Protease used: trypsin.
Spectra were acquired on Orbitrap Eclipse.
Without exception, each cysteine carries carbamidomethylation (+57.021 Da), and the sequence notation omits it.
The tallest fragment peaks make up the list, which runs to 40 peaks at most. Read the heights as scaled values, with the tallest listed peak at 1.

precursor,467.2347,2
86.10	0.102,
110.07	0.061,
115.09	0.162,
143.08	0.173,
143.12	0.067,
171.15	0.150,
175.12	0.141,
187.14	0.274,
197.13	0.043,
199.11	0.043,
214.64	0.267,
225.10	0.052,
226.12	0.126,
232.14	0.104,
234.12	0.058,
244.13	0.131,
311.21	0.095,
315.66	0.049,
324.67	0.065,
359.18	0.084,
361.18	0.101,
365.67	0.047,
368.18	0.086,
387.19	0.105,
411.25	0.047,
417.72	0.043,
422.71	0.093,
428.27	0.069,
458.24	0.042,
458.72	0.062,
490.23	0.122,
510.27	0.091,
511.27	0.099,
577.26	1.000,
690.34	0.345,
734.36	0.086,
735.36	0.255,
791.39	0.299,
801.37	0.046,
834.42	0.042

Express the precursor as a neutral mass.
932.455 Da. Working: subtract the proton mass 1.00728 from the m/z, then multiply by 2.

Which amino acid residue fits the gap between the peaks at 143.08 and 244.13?
The separation is 101.05, consistent with threonine (T) at residue mass 101.05.

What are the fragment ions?
86.10,imm L/I
115.09,a2
143.08,b2
175.12,y1
226.12,b3-H2O
232.14,y2
244.13,b3
361.18,y3
387.19,y7-H2O++
422.71,y8-H2O++
458.72,p-NH3++
490.23,y4
577.26,y5
690.34,y6
791.39,y7

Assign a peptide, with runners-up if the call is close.
- AATLSEEGR | very high

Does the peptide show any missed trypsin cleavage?
Zero.

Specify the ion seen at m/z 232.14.
The ion at m/z 232.14 is y2, corresponding to the last 2 residues (GR), charge 1+.

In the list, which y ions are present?
y1, y2, y3, y4, y5, y6 and y7.